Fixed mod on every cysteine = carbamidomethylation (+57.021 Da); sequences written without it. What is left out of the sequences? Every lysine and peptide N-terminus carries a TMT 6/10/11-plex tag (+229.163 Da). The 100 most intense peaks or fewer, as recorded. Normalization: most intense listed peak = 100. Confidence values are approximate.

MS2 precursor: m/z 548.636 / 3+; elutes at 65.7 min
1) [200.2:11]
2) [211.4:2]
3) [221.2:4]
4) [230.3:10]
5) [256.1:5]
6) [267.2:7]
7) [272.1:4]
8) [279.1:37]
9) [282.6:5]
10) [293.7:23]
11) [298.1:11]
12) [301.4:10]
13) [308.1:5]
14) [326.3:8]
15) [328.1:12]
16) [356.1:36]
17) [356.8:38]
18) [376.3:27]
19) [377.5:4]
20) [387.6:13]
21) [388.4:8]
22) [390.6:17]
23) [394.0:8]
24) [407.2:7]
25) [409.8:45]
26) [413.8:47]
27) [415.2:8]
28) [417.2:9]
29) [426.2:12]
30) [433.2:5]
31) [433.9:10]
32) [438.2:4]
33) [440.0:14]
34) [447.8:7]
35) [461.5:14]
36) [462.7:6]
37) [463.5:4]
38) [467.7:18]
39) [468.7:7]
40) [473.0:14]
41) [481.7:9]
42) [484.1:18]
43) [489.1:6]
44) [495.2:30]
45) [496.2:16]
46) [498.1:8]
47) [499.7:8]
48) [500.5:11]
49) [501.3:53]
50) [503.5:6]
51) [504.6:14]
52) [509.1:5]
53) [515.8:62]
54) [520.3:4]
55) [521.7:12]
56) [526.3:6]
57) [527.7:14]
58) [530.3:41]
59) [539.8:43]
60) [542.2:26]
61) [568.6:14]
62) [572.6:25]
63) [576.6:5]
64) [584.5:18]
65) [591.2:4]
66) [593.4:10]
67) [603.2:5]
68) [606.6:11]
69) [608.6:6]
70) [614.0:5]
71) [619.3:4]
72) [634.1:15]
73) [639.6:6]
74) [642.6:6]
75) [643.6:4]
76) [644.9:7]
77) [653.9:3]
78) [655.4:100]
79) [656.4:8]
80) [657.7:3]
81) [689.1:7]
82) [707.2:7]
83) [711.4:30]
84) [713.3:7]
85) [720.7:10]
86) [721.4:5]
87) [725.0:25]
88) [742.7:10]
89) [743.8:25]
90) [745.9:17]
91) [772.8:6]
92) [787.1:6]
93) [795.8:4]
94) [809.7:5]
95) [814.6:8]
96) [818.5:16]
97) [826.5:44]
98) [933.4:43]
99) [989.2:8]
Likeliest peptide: LQALYDPINPDR - 0.50 / IQALYDPINPDR - 0.50
The sequence fits with Ile and with Leu.
Peak labels (best match):
356.1	y6++
413.8	y7++
484.1	y4-NH3
495.2	y8++
501.3	y4
515.8	b7++
542.2	b3
572.6	b8++
655.4	b4
656.4	b4 M+1
711.4	y6
818.5	b5
826.5	y7
933.4	b6

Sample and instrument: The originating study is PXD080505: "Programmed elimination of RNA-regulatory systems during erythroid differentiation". Species listed for the study: Homo sapiens and Mus musculus. Experimental condition: material: sorted blood reticulocytes; method: TMT multiplexed, SPS-MS3 with FAIMS; fraction: BPRP fraction 10. Digested with trypsin. Ions fragmented via CID. Fragments were measured at unit resolution, so match them within 0.5 m/z.